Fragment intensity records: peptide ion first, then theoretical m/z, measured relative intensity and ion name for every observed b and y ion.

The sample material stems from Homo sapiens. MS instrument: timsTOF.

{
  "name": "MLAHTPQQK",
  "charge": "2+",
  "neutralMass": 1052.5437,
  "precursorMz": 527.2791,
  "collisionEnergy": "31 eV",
  "ms2": [[245.132, 22, "b2"], [275.171, 9, "y2"], [316.169, 9, "b3"], [453.228, 36, "b4"], [500.283, 100, "y4"], [554.276, 21, "b5"], [601.330, 32, "y5"], [738.389, 19, "y6"], [779.387, 12, "b7"], [809.426, 35, "y7"], [907.445, 8, "b8"], [922.510, 18, "y8"]]
}

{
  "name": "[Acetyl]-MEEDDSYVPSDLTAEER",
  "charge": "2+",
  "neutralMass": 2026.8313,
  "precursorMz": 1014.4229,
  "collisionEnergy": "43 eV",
  "ms2": [[304.162, 55, "y2"], [432.144, 34, "b3"], [433.204, 19, "y3"], [504.241, 25, "y4"], [547.170, 69, "b4"], [605.289, 12, "y5"], [662.197, 22, "b5"], [718.373, 27, "y6"], [749.229, 32, "b6"], [833.400, 17, "y7"], [912.293, 35, "b7"], [920.432, 13, "y8"], [1011.361, 16, "b8"], [1017.485, 100, "y9"], [1108.414, 20, "b9"], [1116.553, 27, "y10"], [1279.616, 21, "y11"], [1366.649, 15, "y12"], [1423.557, 13, "b12"], [1481.675, 29, "y13"]]
}

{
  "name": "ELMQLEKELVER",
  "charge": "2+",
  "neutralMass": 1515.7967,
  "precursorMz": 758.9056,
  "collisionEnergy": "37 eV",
  "ms2": [[374.174, 39, "b3"], [502.233, 74, "b4"], [615.317, 49, "b5"], [645.357, 15, "y5"], [744.360, 85, "b6"], [773.452, 100, "y6"], [872.455, 42, "b7"], [1015.578, 86, "y8"], [1114.581, 29, "b9"], [1143.637, 31, "y9"], [1387.761, 49, "y11"]]
}

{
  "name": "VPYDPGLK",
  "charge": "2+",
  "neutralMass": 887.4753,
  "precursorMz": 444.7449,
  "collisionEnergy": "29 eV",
  "ms2": [[317.218, 15, "y3"], [414.271, 100, "y4"], [475.219, 26, "b4"], [529.298, 29, "y5"], [692.361, 14, "y6"], [742.377, 35, "b7"], [789.414, 42, "y7"]]
}

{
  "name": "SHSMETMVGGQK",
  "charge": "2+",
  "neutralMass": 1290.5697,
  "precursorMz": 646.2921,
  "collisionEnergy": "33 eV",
  "ms2": [[225.098, 42, "b2"], [312.130, 75, "b3"], [332.193, 24, "y3"], [389.214, 100, "y4"], [443.171, 41, "b4"], [488.283, 41, "y5"], [572.213, 30, "b5"], [619.323, 46, "y6"], [673.261, 35, "b6"], [720.371, 28, "y7"], [849.413, 17, "y8"], [903.370, 41, "b8"], [980.454, 28, "y9"], [1067.486, 33, "y10"]]
}

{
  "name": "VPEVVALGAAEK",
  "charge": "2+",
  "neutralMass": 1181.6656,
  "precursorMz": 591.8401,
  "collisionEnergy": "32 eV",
  "ms2": [[197.128, 65, "b2"], [276.155, 50, "y2"], [326.171, 77, "b3"], [347.193, 39, "y3"], [418.230, 28, "y4"], [425.239, 48, "b4"], [475.251, 50, "y5"], [524.308, 30, "b5"], [588.335, 78, "y6"], [595.345, 39, "b6"], [659.372, 43, "y7"], [708.429, 15, "b7"], [758.441, 100, "y8"], [836.488, 28, "b9"], [857.509, 51, "y9"], [907.525, 17, "b10"], [986.552, 35, "y10"], [1083.604, 46, "y11"]]
}

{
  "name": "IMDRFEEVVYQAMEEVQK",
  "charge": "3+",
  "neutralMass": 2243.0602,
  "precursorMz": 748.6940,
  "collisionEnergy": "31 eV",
  "ms2": [[417.705, 14, "y7++"], [461.210, 49, "b7++"], [481.734, 34, "y8++"], [503.282, 28, "y4"], [510.745, 64, "b8++"], [560.279, 79, "b9++"], [632.325, 30, "y5"], [763.365, 27, "y6"], [834.403, 100, "y7"], [962.461, 22, "y8"], [1020.482, 24, "b8"], [1119.550, 22, "b9"], [1125.525, 23, "y9"]]
}

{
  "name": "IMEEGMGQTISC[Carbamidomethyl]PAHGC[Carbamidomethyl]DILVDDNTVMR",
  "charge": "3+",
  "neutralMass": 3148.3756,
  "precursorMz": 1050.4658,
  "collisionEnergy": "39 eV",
  "ms2": [[503.217, 54, "b4"], [560.238, 34, "b5"], [588.308, 57, "y10++"], [691.279, 38, "b6"], [735.345, 34, "y6"], [748.300, 31, "b7"], [821.855, 89, "b15++"], [822.877, 50, "y14++"], [850.365, 48, "b16++"], [850.372, 45, "y7"], [876.359, 20, "b8"], [906.922, 20, "y16++"], [949.441, 33, "y8"], [977.407, 27, "b9"], [986.937, 58, "y17++"], [1030.453, 95, "y18++"], [1044.436, 100, "b19++"], [1062.525, 18, "y9"], [1086.995, 36, "y19++"], [1090.491, 32, "b10"], [1100.978, 25, "b20++"], [1137.519, 100, "y20++"], [1177.523, 40, "b11"], [1201.548, 48, "y21++"], [1230.059, 24, "y22++"], [1295.579, 57, "y23++"], [1337.553, 29, "b12"], [1373.085, 34, "b25++"], [1453.133, 48, "y26++"]]
}

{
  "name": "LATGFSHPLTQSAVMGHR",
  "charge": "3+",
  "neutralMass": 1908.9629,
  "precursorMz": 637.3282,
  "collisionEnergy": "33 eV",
  "ms2": [[286.176, 36, "b3"], [300.158, 27, "y5++"], [312.178, 18, "y2"], [335.676, 28, "y6++"], [343.198, 32, "b4"], [369.199, 41, "y3"], [379.192, 31, "y7++"], [493.745, 19, "y9++"], [500.240, 89, "y4"], [513.274, 23, "b10++"], [550.287, 30, "y10++"], [577.304, 28, "b11++"], [598.814, 67, "y11++"], [599.308, 84, "y5"], [656.338, 24, "b13++"], [667.343, 41, "y12++"], [670.345, 50, "y6"], [710.859, 33, "y13++"], [714.357, 12, "b7"], [757.377, 51, "y7"], [771.393, 15, "b15++"], [784.394, 24, "y14++"], [811.410, 10, "b8"], [812.904, 76, "y15++"], [863.428, 100, "y16++"], [868.433, 16, "b17++"], [885.436, 12, "y8"], [898.947, 16, "y17++"], [924.494, 16, "b9"], [986.484, 30, "y9"], [1025.542, 9, "b10"], [1099.568, 15, "y10"], [1153.600, 11, "b11"], [1196.620, 19, "y11"], [1333.679, 12, "y12"]]
}

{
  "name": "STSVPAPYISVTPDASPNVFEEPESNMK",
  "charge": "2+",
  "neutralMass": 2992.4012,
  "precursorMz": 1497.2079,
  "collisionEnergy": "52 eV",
  "ms2": [[392.196, 100, "y3"], [543.277, 45, "b6"], [608.271, 36, "y5"], [705.324, 45, "y6"], [834.366, 57, "y7"], [1102.578, 19, "b11"]]
}

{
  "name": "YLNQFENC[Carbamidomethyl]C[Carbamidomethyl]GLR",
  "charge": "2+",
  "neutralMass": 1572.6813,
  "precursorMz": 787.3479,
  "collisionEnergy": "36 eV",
  "ms2": [[277.155, 62, "b2"], [345.224, 38, "y3"], [391.198, 47, "b3"], [505.255, 42, "y4"], [519.256, 29, "b4"], [665.286, 29, "y5"], [666.325, 41, "b5"], [779.329, 85, "y6"], [795.367, 15, "b6"], [908.371, 100, "y7"], [909.410, 29, "b7"], [1055.440, 33, "y8"], [1183.498, 43, "y9"], [1229.471, 19, "b9"], [1286.493, 25, "b10"], [1297.541, 35, "y10"], [1410.625, 27, "y11"]]
}

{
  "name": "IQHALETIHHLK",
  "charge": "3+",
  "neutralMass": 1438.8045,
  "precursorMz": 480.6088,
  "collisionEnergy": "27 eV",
  "ms2": [[242.150, 25, "b2"], [260.197, 69, "y2"], [379.209, 38, "b3"], [397.214, 51, "b7++"], [397.256, 48, "y3"], [439.248, 77, "y7++"], [450.246, 47, "b4"], [522.285, 54, "b9++"], [531.309, 79, "y9++"], [534.315, 100, "y4"], [563.330, 48, "b5"], [590.815, 58, "b10++"], [599.838, 89, "y10++"], [647.357, 45, "b11++"], [647.399, 55, "y5"], [663.867, 54, "y11++"], [692.373, 20, "b6"], [748.446, 66, "y6"], [793.420, 23, "b7"], [877.489, 53, "y7"], [906.504, 30, "b8"], [990.573, 19, "y8"], [1043.563, 35, "b9"], [1061.610, 32, "y9"]]
}

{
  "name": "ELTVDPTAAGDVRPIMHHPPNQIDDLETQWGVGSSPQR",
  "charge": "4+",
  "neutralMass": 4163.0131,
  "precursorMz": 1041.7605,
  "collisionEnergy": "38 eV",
  "ms2": [[344.182, 38, "b3"], [400.230, 47, "y3"], [443.250, 44, "b4"], [487.262, 25, "y4"], [558.277, 57, "b5"], [574.294, 61, "y5"], [631.316, 100, "y6"], [655.330, 24, "b6"], [730.384, 32, "y7"], [787.406, 53, "y8"], [973.485, 47, "y9"]]
}